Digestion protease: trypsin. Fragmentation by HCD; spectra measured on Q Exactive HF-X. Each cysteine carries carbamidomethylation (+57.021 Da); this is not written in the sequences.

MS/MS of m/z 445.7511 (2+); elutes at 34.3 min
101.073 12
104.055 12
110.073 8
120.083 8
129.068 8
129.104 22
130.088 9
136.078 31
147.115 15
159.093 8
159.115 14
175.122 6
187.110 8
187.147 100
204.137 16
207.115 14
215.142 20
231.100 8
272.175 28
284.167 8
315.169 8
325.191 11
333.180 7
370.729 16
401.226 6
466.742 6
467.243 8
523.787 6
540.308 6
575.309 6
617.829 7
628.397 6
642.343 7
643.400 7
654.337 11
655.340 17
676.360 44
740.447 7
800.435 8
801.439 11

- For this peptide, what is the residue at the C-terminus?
  Lysine, symbol K.

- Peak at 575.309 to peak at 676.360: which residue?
  gap=101.051; residue=threonine (T); residue mass=101.048

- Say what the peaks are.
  [(129.104, "y1-H2O"), (130.088, "y1-NH3"), (147.115, "y1"), (187.110, "y2-NH3"), (187.147, "a2"), (204.137, "y2"), (215.142, "b2"), (231.100, "internal TE"), (315.169, "y3-H2O"), (333.180, "y3"), (540.308, "b5-H2O"), (575.309, "y5"), (676.360, "y6")]

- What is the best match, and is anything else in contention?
  TLTELEGK
Certainty: firm, 99%
Alternative assignments: n/a

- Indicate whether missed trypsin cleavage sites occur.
  Zero missed sites.